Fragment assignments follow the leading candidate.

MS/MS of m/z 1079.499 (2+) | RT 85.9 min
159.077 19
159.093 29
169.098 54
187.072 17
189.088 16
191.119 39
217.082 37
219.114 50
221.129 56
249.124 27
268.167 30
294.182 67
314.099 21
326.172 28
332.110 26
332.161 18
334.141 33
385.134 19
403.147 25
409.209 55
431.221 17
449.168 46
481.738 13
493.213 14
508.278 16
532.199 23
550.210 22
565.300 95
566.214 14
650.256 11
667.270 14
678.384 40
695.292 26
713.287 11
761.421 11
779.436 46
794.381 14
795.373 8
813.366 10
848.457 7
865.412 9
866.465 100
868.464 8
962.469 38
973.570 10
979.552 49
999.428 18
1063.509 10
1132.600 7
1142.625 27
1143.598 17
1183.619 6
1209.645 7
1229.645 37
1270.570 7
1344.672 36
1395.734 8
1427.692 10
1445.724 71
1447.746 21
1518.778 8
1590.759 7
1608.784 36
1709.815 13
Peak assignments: 294.182: y2, 409.209: y3, 508.278: y4, 565.300: y5, 678.384: y6, 779.436: y7, 866.465: y8, 979.552: y9, 1229.645: y11, 1344.672: y12, 1445.724: y13, 1608.784: y14, 219.114: b2, 334.141: b3, 449.168: b4, 713.287: b6, 761.421: y7-H2O, 848.457: y8-H2O, 191.119: a2, 159.077: int(AD-CO), 187.072: int(AD), 189.088: int(ST), 217.082: int(DT), 314.099: int(DDT-H2O), 332.110: int(DDT), 403.147: int(ADDT)
Sequences that fit: {"FADDTYTDSYISTIGVDFK": 0.99}
Monoisotopic mass: 2156.9790 Da | Intensity explained: 60% | Taxon: Plasmodium falciparum | Order not fixed by the main ion series: F1-A2, S9-Y10, F18-K19

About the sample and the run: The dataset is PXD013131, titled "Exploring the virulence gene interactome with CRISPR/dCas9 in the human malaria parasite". Sample species: Plasmodium falciparum 3D7. Sample conditions: strain: 3D7. Cleaved with trypsin. The spectra come from Q Exactive HF-X, and fragmentation was by HCD.